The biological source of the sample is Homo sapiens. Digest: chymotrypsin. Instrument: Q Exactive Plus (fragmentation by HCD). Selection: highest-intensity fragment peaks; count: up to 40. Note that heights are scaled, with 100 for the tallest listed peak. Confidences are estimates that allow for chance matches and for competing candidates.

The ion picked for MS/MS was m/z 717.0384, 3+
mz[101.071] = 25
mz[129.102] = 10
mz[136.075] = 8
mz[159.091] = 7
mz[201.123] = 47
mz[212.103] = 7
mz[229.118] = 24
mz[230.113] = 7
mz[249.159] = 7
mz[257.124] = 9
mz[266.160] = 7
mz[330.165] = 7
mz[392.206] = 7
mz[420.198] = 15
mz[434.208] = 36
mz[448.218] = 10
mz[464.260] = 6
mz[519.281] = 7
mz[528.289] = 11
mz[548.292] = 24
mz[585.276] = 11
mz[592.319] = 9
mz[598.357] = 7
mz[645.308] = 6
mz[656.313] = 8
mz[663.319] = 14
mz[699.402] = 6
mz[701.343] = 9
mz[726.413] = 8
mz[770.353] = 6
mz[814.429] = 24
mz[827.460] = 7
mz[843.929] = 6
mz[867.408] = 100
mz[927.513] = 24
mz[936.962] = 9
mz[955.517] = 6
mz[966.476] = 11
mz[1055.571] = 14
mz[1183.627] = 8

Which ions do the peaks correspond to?
  867.408 y7+
  201.123 a2+
  434.208 y7++
  101.071 imm Q
  548.292 internal PNAHK
  814.429 b7+
  229.118 b2+
  927.513 b8+
  420.198 internal PNAH
  663.319 internal PNAHKD
  1055.571 b9+
  585.276 y4+
  528.289 b9++
  966.476 y8+
  448.218 y3+
  257.124 internal QQ
  701.343 b6+
  592.319 b10++
  656.313 y5+
  1183.627 b10+
  266.160 internal HK
  330.165 b3+
  230.113 internal TQ
  519.281 b9-H2O++
  159.091 imm W
  212.103 internal PN
  770.353 y6+
  464.260 b8++

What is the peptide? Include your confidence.
DLTQKDLLQQVPNAHKDW (firm, 99%)